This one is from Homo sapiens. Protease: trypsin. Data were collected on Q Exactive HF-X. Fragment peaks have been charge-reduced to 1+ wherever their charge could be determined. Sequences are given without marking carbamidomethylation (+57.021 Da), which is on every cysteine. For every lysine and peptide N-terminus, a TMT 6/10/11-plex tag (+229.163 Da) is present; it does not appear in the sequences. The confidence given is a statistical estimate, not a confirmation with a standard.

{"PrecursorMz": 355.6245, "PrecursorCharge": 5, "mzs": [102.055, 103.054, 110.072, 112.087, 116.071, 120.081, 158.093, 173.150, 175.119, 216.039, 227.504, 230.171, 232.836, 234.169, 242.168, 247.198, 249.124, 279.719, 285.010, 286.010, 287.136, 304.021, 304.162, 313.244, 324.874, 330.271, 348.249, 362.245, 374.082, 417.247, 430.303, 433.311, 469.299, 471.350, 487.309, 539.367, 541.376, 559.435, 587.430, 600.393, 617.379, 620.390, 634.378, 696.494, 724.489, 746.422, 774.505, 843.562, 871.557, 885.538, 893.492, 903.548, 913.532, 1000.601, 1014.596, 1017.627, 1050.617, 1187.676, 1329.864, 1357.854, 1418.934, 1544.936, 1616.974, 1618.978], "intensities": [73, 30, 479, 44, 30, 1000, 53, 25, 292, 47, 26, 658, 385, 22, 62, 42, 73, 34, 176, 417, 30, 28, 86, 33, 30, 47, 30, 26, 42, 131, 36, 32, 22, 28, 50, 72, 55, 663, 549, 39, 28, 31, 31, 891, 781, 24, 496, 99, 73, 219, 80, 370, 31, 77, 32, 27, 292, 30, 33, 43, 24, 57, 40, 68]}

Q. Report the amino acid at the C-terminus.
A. Arginine, R.

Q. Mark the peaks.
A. 175.12 (y1); 304.16 (y2); 417.25 (y3); 774.51 (y4); 903.55 (y5); 1050.62 (y6); 1187.68 (y7); 587.43 (b1); 724.49 (b2); 242.17 (b2+++); 871.56 (b3); 1000.60 (b4); 1357.85 (b5); 158.09 (y1-NH3); 287.14 (y2-NH3); 885.54 (y5-H2O); 559.44 (a1); 696.49 (a2); 843.56 (a3); 1329.86 (a5); 469.30 (internal-EK-H2O); 471.35 (internal-KL); 487.31 (internal-EK); 600.39 (internal-EKL); 634.38 (internal-FEK); 102.06 (imm E); 110.07 (imm H); 112.09 (imm R-NH3); 120.08 (imm F); 230.17 (whole tag)

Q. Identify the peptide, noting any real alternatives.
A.
1. KHFEKLER, near certain